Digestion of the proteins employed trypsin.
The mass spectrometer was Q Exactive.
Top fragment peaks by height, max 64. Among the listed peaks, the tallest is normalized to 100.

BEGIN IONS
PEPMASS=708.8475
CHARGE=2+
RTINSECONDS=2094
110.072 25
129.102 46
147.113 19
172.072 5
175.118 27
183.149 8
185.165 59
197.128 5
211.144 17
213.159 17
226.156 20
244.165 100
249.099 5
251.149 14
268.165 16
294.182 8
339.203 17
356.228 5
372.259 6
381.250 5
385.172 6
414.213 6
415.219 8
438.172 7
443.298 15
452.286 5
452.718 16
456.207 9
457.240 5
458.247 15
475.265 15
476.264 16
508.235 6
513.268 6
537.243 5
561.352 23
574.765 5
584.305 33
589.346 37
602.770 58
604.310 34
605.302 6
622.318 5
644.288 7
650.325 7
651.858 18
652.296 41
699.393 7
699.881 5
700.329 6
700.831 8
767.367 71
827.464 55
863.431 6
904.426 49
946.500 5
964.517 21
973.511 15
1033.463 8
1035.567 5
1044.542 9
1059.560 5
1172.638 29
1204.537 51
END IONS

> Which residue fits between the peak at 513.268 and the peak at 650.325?
Gap 137.057: histidine (H), residue mass 137.059.

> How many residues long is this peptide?
12 residues long.

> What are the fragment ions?
y(1) +R	175.12
y(4) +TAQ	475.27
y(5) +E	604.31
y(6) +Y	767.37
y(7) +H	904.43
y(7)^2	452.72
y(8) +E	1033.46
y(10) +GN	1204.54
y(10)^2	602.77
y(11)^2 +V	652.30
b(2) +IV	213.16
b(5) +GNE	513.27
b(6) +H	650.33
y(8)-18^2	508.24
a(2)	185.17
prec-17^2	700.33
int(GN)	172.07
int(GNEH)	438.17
H immonium	110.07
prec-17^2+i	700.83

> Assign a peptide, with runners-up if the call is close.
IVGNEHYETAQR
ID confidence: 99%
Competing matches: n/a

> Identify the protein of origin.
ATP synthase subunit beta, chloroplastic (atpB, Q6L392, Saccharum hybrid), residues 379 to 390.

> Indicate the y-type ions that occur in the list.
y1, y4, y5, y6, y7, y8, y10 and y11.

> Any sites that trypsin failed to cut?
None present.

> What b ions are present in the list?
b2, b5 and b6.